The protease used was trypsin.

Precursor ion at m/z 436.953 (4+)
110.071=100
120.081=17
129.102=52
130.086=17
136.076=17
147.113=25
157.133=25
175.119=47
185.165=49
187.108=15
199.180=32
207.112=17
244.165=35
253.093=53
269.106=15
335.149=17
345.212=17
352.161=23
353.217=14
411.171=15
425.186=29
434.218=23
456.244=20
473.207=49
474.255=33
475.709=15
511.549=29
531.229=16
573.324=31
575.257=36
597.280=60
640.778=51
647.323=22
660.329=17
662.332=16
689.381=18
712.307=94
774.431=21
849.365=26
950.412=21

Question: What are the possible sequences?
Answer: IVDHMAQTHDYVC[Carbamidomethyl]R
Probability: 0.99
Lower-ranked matches: none

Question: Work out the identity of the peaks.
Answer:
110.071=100 immonium H
120.081=17 unassigned
129.102=52 unassigned
130.086=17 unassigned
136.076=17 immonium Y
147.113=25 unassigned
157.133=25 unassigned
175.119=47 y1
185.165=49 a2
187.108=15 unassigned
199.180=32 unassigned
207.112=17 unassigned
244.165=35 unassigned
253.093=53 int(DH)
269.106=15 int(HM)
335.149=17 y2
345.212=17 unassigned
352.161=23 int(VDH)
353.217=14 unassigned
411.171=15 unassigned
425.186=29 y6++
434.218=23 y3
456.244=20 unassigned
473.207=49 y11+++
474.255=33 unassigned
475.709=15 y7++
511.549=29 y12+++
531.229=16 y8-NH3++
573.324=31 unassigned
575.257=36 y9++
597.280=60 y4
640.778=51 y10++
647.323=22 unassigned
660.329=17 unassigned
662.332=16 unassigned
689.381=18 unassigned
712.307=94 y5
774.431=21 unassigned
849.365=26 y6
950.412=21 y7

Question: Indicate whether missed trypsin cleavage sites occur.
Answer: None.

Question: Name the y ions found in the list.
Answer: y1, y2, y3, y4, y5, y6, y7, y9, y10, y11 and y12.

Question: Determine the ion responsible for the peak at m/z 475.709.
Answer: Peak at m/z 475.709, assigned y7++: the last 7 residues (THDYVCR), charge 2+.